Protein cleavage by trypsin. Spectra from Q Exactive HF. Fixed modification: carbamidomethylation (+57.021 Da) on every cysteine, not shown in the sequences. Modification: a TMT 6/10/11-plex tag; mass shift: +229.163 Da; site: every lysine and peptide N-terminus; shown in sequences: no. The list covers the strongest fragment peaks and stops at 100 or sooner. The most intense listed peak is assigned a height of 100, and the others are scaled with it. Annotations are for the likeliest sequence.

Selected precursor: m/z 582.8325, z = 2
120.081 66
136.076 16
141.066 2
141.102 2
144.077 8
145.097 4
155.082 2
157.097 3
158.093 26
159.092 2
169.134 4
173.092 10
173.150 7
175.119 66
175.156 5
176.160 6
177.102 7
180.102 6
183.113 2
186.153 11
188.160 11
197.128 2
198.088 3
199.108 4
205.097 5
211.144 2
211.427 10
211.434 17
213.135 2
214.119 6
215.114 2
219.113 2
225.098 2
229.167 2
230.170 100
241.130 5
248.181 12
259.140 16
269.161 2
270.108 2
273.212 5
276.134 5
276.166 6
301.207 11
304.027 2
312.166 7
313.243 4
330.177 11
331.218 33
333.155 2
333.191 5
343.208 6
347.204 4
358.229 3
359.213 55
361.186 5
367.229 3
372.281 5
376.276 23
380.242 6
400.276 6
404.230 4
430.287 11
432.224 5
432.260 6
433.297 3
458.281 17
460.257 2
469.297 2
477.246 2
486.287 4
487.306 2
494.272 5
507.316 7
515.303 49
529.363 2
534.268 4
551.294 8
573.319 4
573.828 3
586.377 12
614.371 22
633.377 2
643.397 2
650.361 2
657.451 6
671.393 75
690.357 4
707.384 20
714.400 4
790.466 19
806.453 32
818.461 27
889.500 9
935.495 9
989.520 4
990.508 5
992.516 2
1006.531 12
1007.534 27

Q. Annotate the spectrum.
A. {"175.12": "y1 +R", "276.17": "y2 +T", "347.20": "y3 +A", "494.27": "y4 +F", "551.29": "y5 +G", "650.36": "y6 +V", "707.38": "y7 +G", "806.45": "y8 +V", "359.21": "b1 +E", "458.28": "b2 +V", "515.30": "b3 +G", "614.37": "b4 +V", "671.39": "b5 +G", "818.46": "b6 +F", "889.50": "b7 +A", "158.09": "y1-17", "259.14": "y2-17", "330.18": "y3-17", "477.25": "y4-17", "534.27": "y5-17", "690.36": "y7-17", "331.22": "a1", "430.29": "a2", "487.31": "a3", "586.38": "a4", "643.40": "a5", "790.47": "a6", "573.83": "p-18^2", "145.10": "int. AT-28", "155.08": "int. AT-18", "157.10": "int. VG", "173.09": "int. AT", "177.10": "int. GF-28", "205.10": "int. GF", "214.12": "int. GVG", "219.11": "int. FA", "276.13": "int. GFA", "361.19": "int. GVGF", "120.08": "imm(F)", "230.17": "cleaved tag"}

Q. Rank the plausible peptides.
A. EVGVGFATR, probability 99%

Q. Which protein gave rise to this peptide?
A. Fatty acid-binding protein, adipocyte (Fabp4, P04117), residues 23 to 31.

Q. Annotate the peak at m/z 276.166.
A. The peak at m/z 276.166 is y2: the last 2 residues (TR), charge 1+.